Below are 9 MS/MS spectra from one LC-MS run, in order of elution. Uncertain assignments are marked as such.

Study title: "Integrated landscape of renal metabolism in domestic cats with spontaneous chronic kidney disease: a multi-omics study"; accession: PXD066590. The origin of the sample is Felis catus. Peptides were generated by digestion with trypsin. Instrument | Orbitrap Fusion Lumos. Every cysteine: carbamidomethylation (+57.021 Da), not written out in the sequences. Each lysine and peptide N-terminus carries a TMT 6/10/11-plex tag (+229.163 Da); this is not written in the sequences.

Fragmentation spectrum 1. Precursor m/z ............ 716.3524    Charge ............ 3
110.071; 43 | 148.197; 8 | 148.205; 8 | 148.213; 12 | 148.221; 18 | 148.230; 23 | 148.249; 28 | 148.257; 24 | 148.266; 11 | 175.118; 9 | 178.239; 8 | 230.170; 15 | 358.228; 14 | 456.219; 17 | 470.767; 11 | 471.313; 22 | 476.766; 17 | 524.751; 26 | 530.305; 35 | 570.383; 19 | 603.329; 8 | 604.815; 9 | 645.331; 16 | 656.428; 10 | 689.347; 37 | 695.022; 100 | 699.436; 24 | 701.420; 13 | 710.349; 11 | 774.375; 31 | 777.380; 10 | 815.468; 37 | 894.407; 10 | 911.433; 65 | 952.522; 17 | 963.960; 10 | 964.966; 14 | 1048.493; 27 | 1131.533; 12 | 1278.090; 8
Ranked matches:
1) QLVMNHM[Oxidation]HHEDQQVR (99%)
Modified residues: oxidation on M7 | Elemental formula: C86[13C]4H144N29[15N]O27S2 | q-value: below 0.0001 | Order not fixed by the main ion series: Q12-V14
Marked peaks:
- 695.022: parent-64^3
- 911.433: y7
- 110.071: immonium H
- 815.468: b5
- 530.305: y4
- 774.375: y6
- 1048.493: y8
- 524.751: y8^2
- 471.313: b2
- 570.383: b3
- 476.766: b6^2
- 952.522: b6
- 456.219: y7^2
- 645.331: y5
- 230.170: cleaved tag
- 358.228: b1
- 701.420: b4
- 1131.533: y9-64
- 710.349: parent-18^3
- 894.407: y7-17
- 175.118: y1

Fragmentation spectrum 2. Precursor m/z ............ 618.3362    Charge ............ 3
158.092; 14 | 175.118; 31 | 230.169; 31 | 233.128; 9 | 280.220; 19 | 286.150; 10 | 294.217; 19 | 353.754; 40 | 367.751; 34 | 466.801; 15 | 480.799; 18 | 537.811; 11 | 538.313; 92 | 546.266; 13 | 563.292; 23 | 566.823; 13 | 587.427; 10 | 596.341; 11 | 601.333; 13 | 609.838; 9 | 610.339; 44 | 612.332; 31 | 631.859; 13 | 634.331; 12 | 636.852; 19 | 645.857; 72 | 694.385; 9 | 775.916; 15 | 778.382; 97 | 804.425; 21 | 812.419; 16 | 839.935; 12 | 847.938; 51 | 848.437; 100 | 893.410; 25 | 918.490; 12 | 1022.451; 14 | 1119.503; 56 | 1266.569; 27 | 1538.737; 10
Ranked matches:
1) KFPEDGSAPYGAR (99%)
Modified residues: only the fixed ones | Elemental formula: C78[13C]8H131N19[15N]2O24 | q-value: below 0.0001 | Order not fixed by the main ion series: none
Marked peaks:
- 778.382: y8
- 538.313: b5^2
- 645.857: b8^2
- 1119.503: y11
- 610.339: b7^2
- 367.751: b2^2
- 175.118: y1
- 230.169: cleaved tag
- 612.332: parent-18^3
- 1266.569: y12
- 893.410: y9
- 563.292: y5
- 804.425: b11^2
- 636.852: b8-18^2
- 294.217: b1^2
- 480.799: b4^2
- 775.916: b10^2
- 1022.451: y10
- 158.092: y1-17
- 601.333: b7-18^2
- 566.823: b6^2
- 546.266: y5-17
- 634.331: y6
- 587.427: b1
- 286.150: y3-17
- 694.385: b9^2

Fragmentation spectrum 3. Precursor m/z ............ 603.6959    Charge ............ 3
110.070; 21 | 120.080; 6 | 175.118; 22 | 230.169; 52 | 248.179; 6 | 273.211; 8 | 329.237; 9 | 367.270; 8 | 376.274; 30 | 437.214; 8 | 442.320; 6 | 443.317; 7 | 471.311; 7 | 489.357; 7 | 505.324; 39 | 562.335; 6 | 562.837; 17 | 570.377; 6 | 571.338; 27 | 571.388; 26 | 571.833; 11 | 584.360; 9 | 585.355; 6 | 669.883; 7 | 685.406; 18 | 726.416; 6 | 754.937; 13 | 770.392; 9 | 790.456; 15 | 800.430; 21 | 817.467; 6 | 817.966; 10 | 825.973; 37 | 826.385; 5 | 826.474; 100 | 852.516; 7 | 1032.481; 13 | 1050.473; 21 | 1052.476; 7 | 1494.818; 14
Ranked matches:
1) AGLVDDFEKK (99%)
Modified residues: only the fixed ones | Elemental formula: C74[13C]12H140N15[15N]3O23 | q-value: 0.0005 | Order not fixed by the main ion series: G2-L3, F7-E8
Marked peaks:
- 230.169: cleaved tag
- 505.324: y4^2
- 376.274: y1
- 800.430: b6
- 685.406: b5
- 562.837: y5^2
- 754.937: y9^2
- 273.211: a1
- 367.270: y2^2
- 669.883: y7^2
- 443.317: a3
- 471.311: b3
- 570.377: b4
- 120.080: immonium F

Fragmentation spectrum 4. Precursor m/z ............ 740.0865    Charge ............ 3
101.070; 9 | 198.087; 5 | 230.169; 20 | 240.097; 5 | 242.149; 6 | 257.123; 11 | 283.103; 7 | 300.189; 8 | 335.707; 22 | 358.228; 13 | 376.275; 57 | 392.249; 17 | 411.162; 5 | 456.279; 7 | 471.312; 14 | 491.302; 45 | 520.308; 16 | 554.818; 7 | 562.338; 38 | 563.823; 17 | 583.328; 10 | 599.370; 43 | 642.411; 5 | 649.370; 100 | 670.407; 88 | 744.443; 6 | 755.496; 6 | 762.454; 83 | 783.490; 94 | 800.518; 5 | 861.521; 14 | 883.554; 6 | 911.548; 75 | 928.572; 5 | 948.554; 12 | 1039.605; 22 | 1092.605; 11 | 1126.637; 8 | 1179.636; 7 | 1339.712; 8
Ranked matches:
1) QLQALQQSGSSVLSADK (99%)
Modified residues: only the fixed ones | Elemental formula: C89[13C]8H166N24[15N]2O32 | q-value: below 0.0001 | Order not fixed by the main ion series: G9-S10
Marked peaks:
- 649.370: y4
- 783.490: b5
- 670.407: b4
- 762.454: y5
- 911.548: b6
- 376.275: y1
- 491.302: y2
- 599.370: b3
- 562.338: y3
- 1039.605: b7
- 230.169: cleaved tag
- 471.312: b2
- 861.521: y6
- 358.228: b1
- 948.554: y7
- 257.123: internal-QQ
- 1092.605: y9
- 101.070: immonium Q
- 1339.712: b11-18
- 1126.637: b8
- 300.189: internal-SVL
- 1179.636: y10
- 883.554: a6
- 755.496: a5
- 242.149: internal-LQ
- 744.443: y5-18
- 642.411: a4

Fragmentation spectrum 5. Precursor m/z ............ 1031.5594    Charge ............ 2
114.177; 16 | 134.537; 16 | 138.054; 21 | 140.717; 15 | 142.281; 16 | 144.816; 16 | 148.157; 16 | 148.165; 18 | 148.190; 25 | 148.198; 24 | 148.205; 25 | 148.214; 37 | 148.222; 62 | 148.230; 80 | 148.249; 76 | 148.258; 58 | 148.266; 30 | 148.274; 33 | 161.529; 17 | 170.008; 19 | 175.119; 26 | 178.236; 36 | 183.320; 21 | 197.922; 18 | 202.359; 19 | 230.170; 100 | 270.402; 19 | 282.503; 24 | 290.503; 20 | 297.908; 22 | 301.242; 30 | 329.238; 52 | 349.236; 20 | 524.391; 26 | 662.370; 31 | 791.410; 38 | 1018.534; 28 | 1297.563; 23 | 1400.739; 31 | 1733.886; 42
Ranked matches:
1) VFADEVQQQAQLSTIR (90%)
Modified residues: only the fixed ones | Elemental formula: C87[13C]4H149N24[15N]O29 | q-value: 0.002 | Order not fixed by the main ion series: F2-D4, V6-Q7, Q8-I15
Marked peaks:
- 230.170: cleaved tag
- 329.238: b1
- 1733.886: y15
- 791.410: b5
- 662.370: b4
- 1400.739: y12
- 301.242: a1
- 1018.534: b7
- 175.119: y1

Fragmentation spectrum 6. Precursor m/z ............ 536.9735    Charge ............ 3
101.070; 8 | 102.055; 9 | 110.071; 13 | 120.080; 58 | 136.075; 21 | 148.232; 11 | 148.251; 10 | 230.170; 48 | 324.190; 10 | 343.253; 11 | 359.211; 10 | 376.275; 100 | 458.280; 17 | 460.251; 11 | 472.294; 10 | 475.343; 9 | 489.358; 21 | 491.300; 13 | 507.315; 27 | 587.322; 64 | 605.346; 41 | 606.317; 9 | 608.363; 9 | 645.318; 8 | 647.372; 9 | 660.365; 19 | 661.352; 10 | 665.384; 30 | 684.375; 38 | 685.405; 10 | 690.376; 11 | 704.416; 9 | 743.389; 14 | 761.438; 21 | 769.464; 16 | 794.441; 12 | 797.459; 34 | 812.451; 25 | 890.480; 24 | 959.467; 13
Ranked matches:
1) EIDPIFGTMK (99%)
Modified residues: only the fixed ones | Elemental formula: C68[13C]8H123N13[15N]2O20S | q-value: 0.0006 | Order not fixed by the main ion series: none
Marked peaks:
- 376.275: y1
- 587.322: b3
- 120.080: immonium F
- 230.170: cleaved tag
- 684.375: b4
- 797.459: b5
- 665.384: y4
- 507.315: y2
- 812.451: y5
- 769.464: a5
- 794.441: y5-18
- 324.190: y4-18^2
- 472.294: b2
- 359.211: b1
- 647.372: y4-18
- 102.055: immonium E
- 608.363: y3
Another precursor seems to contribute: IDFVGELNDK [z=3] - b2 458.280, y2 491.300, b3 605.346, b4 704.416, b5 761.438, b6 890.480

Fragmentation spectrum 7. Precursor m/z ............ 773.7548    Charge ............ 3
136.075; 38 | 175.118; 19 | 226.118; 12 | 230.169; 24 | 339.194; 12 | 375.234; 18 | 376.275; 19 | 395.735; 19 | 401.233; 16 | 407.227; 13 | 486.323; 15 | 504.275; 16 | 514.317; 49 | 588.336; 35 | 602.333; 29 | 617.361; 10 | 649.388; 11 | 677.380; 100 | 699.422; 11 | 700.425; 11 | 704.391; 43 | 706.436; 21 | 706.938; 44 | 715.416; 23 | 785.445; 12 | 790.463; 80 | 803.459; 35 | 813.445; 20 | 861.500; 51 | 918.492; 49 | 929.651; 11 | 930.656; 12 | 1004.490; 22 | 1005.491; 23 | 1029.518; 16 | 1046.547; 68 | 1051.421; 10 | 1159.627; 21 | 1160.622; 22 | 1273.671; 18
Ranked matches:
1) GNIYLAGQNIQDVSLESLR (99%)
Modified residues: only the fixed ones | Elemental formula: C98[13C]4H168N27[15N]O33 | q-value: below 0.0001 | Order not fixed by the main ion series: G1-N2, G7-Q8, S17-L18
Marked peaks:
- 677.380: b4
- 790.463: b5
- 1046.547: y9
- 861.500: b6
- 918.492: y8
- 514.317: b3
- 704.391: y6
- 136.075: immonium Y
- 803.459: y7
- 230.169: cleaved tag
- 1160.622: b9
- 1159.627: y10
- 175.118: y1
- 1273.671: y11
- 375.234: y3
- 1029.518: y9-17
- 401.233: b2
- 504.275: y4
- 486.323: a3
- 785.445: y7-18
- 649.388: a4
- 617.361: y5

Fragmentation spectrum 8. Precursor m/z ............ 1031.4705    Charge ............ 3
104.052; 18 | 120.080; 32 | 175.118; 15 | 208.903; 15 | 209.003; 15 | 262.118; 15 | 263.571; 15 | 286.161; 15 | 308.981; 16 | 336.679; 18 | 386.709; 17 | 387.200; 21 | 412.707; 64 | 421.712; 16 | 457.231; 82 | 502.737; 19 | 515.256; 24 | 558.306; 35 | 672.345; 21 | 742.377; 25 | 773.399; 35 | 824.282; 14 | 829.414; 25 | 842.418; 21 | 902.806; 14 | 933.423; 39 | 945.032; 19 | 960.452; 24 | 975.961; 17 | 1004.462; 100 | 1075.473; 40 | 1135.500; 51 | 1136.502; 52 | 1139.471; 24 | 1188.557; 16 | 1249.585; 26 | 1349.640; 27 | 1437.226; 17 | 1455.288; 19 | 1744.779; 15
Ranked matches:
1) EAQNTCAMLTTFNEIDM[Oxidation]SNIQEMR (60%)
2) EAQNTCAMLTTFNEIDMSNIQEM[Oxidation]R (25%)
Marked peaks, taking the likeliest candidate:
- 1004.462: b7
- 1136.502: b8 13C
- 1135.500: b8
- 1075.473: y9-64
- 933.423: b6
- 773.399: b5
- 558.306: b3
- 120.080: immonium F
- 1349.640: b10
- 1139.471: y9
- 960.452: y8-64
- 672.345: b4
- 104.052: immonium M
- 1188.557: y10-64
- 175.118: y1

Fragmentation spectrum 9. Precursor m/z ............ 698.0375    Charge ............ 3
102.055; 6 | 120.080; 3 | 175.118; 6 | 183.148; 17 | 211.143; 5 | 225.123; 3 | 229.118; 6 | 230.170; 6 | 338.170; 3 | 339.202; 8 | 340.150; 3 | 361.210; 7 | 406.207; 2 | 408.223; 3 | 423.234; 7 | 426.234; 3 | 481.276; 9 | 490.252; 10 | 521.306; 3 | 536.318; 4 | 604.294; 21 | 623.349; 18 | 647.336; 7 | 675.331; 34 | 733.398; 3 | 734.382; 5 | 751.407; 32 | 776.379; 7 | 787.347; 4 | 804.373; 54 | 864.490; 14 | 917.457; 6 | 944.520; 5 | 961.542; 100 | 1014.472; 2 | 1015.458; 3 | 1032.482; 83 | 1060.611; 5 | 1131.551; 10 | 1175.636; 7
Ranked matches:
1) MENAELDVPIQSIFTR (99%)
Modified residues: only the fixed ones | Elemental formula: C89[13C]4H151N22[15N]O29S | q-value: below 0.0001 | Order not fixed by the main ion series: F14-T15
Marked peaks:
- 961.542: y8
- 1032.482: b7
- 804.373: b5
- 675.331: b4
- 751.407: y6
- 604.294: b3
- 623.349: y5
- 183.148: internal-PI-28
- 864.490: y7
- 490.252: b2
- 1131.551: b8
- 481.276: y8^2
- 339.202: internal-PIQ
- 423.234: y3
- 776.379: a5
- 1175.636: y10
- 647.336: a4
- 361.210: b1
- 102.055: immonium E
- 229.118: internal-LD
- 917.457: b6
- 175.118: y1
- 230.170: cleaved tag
- 211.143: internal-PI
- 1060.611: y9
- 944.520: y8-17
- 734.382: y6-17
- 536.318: y4
- 787.347: b5-17
- 426.234: internal-PIQS
- 120.080: immonium F
- 1015.458: b7-17
- 733.398: y6-18
- 406.207: y3-17
- 1014.472: b7-18